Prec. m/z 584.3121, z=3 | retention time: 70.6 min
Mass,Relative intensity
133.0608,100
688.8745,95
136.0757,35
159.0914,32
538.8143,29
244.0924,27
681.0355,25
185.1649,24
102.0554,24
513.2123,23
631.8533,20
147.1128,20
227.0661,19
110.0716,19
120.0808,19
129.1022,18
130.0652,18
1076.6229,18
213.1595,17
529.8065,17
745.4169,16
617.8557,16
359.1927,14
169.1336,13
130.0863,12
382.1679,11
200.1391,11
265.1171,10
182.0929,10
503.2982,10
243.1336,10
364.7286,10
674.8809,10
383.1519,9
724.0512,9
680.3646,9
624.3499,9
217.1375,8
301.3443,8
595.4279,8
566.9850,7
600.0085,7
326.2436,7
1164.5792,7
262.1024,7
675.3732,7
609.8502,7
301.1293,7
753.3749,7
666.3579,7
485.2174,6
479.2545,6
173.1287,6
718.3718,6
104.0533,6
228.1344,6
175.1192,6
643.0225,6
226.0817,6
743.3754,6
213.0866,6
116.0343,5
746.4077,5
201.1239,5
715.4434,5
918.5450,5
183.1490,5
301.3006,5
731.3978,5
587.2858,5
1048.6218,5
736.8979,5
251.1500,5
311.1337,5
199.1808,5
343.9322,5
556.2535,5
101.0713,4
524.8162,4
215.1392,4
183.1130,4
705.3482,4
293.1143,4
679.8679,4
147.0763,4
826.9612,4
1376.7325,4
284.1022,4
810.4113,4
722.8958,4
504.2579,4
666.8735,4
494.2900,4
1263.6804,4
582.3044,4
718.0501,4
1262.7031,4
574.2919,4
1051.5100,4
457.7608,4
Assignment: LVLIRHGESAWNLEN (99%)
PTMs: none
Precursor error: -1.0 ppm
Matched intensity: 50%
Cleavages seen: 10 of 14
Source protein: Phosphoglycerate mutase 1 (Pgam1, Q9DBJ1)
Protein positions: 6-20
Precursor neutral mass: 1749.914 Da
Cleavage: one end was not made by the enzyme
Annotated peaks: y1 = 133.0608, y2 = 262.1024, b2 = 213.1595, b3 = 326.2436, b5 = 595.4279, b8 = 918.5450, b9++ = 503.2982, b10 = 1076.6229, b10++ = 538.8143, b11 = 1262.7031, b11++ = 631.8533, b12 = 1376.7325, b12++ = 688.8745, b13++ = 745.4169, y1-NH3 = 116.0343, y2-H2O = 244.0924, y14-H2O++ = 810.4113, b9-H2O++ = 494.2900, b10-H2O++ = 529.8065, b12-H2O++ = 679.8679, b12-NH3++ = 680.3646, b13-NH3++ = 736.8979, a2 = 185.1649, a10 = 1048.6218, int NL-CO = 200.1391, int LE-CO = 215.1392, int NL = 228.1344, int LE = 243.1336, int WN = 301.1293, E immonium = 102.0554, H immonium = 110.0716, W immonium = 159.0914

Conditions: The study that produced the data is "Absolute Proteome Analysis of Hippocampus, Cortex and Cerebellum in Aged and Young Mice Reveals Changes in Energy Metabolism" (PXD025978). Sample from Mus musculus. Sample details: strain: C57BL/10J; extract: SDS lysate, MED FASP LysC and trypsin digest. The enzyme used for digestion was trypsin. MS/MS on Q Exactive HF, fragmentation by HCD.